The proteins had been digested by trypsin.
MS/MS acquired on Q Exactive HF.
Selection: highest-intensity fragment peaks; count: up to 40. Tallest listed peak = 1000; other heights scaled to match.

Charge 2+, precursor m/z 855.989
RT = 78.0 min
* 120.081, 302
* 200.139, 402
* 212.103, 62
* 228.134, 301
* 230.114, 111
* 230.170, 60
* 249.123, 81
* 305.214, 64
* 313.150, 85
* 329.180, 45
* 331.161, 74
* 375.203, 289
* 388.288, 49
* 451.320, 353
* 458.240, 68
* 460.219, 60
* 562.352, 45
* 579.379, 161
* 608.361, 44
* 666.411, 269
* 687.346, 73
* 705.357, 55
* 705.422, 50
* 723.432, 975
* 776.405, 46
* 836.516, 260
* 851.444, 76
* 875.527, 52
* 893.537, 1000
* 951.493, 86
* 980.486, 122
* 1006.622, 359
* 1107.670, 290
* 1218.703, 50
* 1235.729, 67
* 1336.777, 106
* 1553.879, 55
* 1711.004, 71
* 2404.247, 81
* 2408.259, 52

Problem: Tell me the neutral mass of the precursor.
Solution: A neutral mass of 1709.963 Da follows from (m/z − 1.00728) × 2.

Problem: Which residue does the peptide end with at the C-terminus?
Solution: Lysine, i.e. K.

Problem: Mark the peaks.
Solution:
  451.32 y1
  579.38 y2
  666.41 y3
  723.43 y4
  836.52 y5
  893.54 y6
  1006.62 y7
  1107.67 y8
  1235.73 y9
  1336.78 y10
  228.13 b2
  375.20 b3
  705.36 b6
  562.35 y2-NH3
  705.42 y4-H2O
  875.53 y6-H2O
  1218.70 y9-NH3
  458.24 b4-H2O
  687.35 b6-H2O
  200.14 a2
  212.10 internal TQ-H2O
  230.11 internal TQ
  249.12 internal FT
  313.15 internal TQT-H2O
  331.16 internal TQT
  120.08 F immonium
  305.21 tag ion

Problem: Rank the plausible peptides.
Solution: NLFTQTLGLGSQK(+304.21)
Assignment confidence: 99%
Also possible: none in contention